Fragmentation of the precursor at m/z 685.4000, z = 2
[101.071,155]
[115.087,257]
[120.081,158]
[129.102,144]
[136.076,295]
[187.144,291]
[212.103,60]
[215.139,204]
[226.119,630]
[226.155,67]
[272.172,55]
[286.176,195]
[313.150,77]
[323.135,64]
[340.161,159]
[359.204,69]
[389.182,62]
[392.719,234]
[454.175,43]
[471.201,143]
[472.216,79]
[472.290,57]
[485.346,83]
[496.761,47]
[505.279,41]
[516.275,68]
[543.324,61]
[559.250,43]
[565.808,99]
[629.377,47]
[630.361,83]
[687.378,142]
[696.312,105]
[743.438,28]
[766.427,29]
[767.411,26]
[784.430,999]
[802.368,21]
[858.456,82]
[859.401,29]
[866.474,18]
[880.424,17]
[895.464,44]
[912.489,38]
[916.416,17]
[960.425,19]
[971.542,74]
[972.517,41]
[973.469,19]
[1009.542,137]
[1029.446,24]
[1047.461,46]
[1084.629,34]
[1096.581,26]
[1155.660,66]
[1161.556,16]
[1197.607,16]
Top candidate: TLALLDEEPKIK, probability 0.99
Modified residues: none; Theoretical neutral mass: 1368.7864 Da; Error: -0.7 ppm; Backbone bonds with an ion: 6 of 11; From protein: Replication factor C subunit 1 (Rfc1, P35601); Location: 227-238; Neutral mass: 1368.785 Da; Order not fixed by the main ion series: T1-L2, P9-K12
Fragment assignments: 187.14 a2 | 215.14 b2 | 286.18 b3 | 129.10 y1-H2O | 485.35 y4 | 858.46 y7 | 971.54 y8 | 1155.66 y10 | 1084.63 y9 | 743.44 y6

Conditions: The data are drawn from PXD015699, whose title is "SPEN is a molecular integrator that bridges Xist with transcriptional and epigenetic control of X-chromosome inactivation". Sample origin: Mus musculus. Proteolytic enzyme: trypsin. The instrument was Q Exactive HF-X, and the fragmentation method was HCD.